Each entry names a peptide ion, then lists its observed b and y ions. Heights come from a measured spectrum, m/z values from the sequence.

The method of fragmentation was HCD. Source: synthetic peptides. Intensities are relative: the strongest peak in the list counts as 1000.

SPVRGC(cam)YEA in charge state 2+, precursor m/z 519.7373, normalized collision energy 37
```text
> 185.092,169 = b2
> 219.098,35 = y2
> 284.160,47 = b3
> 329.160,161 = b6 2+
> 410.692,51 = b7 2+
> 440.262,193 = b4
> 475.213,24 = b8 2+
> 476.221,17 = y8 2+
> 497.283,108 = b5
> 657.314,1000 = b6
> 755.314,106 = y6
> 820.377,655 = b7
> 854.383,207 = y7
> 949.420,199 = b8
> 951.435,53 = y8
```

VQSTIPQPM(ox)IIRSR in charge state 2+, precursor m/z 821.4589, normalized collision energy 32
```text
> 175.119,517 = y1
> 228.134,1000 = b2
> 262.151,207 = y2
> 315.166,274 = b3
> 416.214,218 = b4
> 529.298,184 = b5
> 557.313,558 = y9 2+
> 613.856,267 = y10 2+
> 771.925,276 = y13 2+
> 1113.620,833 = y9
```

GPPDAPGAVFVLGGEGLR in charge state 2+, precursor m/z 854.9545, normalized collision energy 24
```text
> 155.081,242 = b2
> 175.119,29 = y1
> 252.134,36 = b3
> 345.224,41 = y3
> 367.161,119 = b4
> 438.198,1000 = b5
> 474.267,10 = y4
> 474.269,10 = y9 2+
> 531.289,28 = y5
> 535.251,29 = b6
> 588.310,127 = y6
> 592.273,20 = b7
> 636.359,130 = y13 2+
> 663.310,78 = b8
> 671.878,65 = y14 2+
> 701.394,109 = y7
> 762.378,91 = b9
> 777.917,80 = y16 2+
> 800.462,62 = y8
> 826.444,72 = y17 2+
> 909.446,28 = b10
> 947.531,142 = y9
> 1008.515,37 = b11
> 1046.599,83 = y10
> 1117.636,28 = y11
> 1121.599,34 = b12
> 1174.658,55 = y12
> 1178.620,7 = b13
> 1271.711,733 = y13
> 1342.748,69 = y14
> 1457.775,34 = y15
> 1554.828,166 = y16
```

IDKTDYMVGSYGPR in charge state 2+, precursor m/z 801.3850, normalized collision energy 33
```text
> 175.119,486 = y1
> 229.118,170 = b2
> 272.172,55 = y2
> 329.193,133 = y3
> 357.213,124 = b3
> 458.261,250 = b4
> 492.257,101 = y4
> 573.288,263 = b5
> 579.289,153 = y5
> 636.310,827 = y6
> 687.330,429 = y12 2+
> 735.378,577 = y7
> 736.351,215 = b6
> 744.843,188 = y13 2+
> 866.419,778 = y8
> 966.460,68 = b8
> 1029.482,840 = y9
> 1144.509,955 = y10
> 1245.557,1000 = y11
> 1273.577,107 = b11
> 1373.652,66 = y12
```